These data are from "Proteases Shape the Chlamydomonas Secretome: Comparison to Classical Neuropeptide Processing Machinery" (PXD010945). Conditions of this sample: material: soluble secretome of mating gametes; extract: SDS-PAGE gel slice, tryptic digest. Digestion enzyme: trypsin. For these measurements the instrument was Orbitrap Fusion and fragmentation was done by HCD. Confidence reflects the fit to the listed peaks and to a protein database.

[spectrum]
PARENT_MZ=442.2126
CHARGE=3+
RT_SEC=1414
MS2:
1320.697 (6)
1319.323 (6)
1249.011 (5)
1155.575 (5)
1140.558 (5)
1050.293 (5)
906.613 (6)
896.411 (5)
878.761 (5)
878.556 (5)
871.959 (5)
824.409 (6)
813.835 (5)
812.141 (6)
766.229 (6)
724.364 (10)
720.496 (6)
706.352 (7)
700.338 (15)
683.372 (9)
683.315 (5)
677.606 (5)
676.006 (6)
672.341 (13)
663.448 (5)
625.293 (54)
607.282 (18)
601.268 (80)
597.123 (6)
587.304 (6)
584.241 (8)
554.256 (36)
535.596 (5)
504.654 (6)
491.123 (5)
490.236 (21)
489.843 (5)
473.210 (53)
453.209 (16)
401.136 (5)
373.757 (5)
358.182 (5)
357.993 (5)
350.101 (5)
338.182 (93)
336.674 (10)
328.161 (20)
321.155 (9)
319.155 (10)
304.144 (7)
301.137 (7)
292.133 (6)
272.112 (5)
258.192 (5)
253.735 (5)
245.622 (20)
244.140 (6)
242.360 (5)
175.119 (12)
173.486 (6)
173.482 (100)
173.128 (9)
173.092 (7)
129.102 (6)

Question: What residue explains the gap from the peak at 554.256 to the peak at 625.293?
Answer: The peaks are 71.037 apart, matching alanine (A) with residue mass 71.037.

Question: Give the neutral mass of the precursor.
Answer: Result 1323.616 Da; calc: (m/z − 1.00728) × 3.

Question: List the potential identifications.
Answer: SRNDQVATDYR
Match probability: 0.99

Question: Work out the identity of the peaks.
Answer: 175.119 is y1 +R; 338.182 is y2 +Y; 453.209 is y3 +D; 554.256 is y4 +T; 625.293 is y5 +A; 724.364 is y6 +V; 244.140 is b2 +SR; 358.182 is b3 +N; 473.210 is b4 +D; 601.268 is b5 +Q; 301.137 is b5 2+; 700.338 is b6 +V; 321.155 is y2-NH3; 607.282 is y5-H2O; 304.144 is y5-H2O 2+; 706.352 is y6-H2O; 584.241 is b5-NH3; 292.133 is b5-H2O 2+; 683.315 is b6-NH3; 672.341 is a6; 173.092 is internal-AT

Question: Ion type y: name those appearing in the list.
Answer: y1, y2, y3, y4, y5 and y6.

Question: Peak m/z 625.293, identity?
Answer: m/z 625.293 represents y5, namely the last 5 residues (ATDYR), charge 1+.

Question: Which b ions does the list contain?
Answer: b2, b3, b4, b5 and b6.

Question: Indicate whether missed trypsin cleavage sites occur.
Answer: Total missed: 1 (after R2).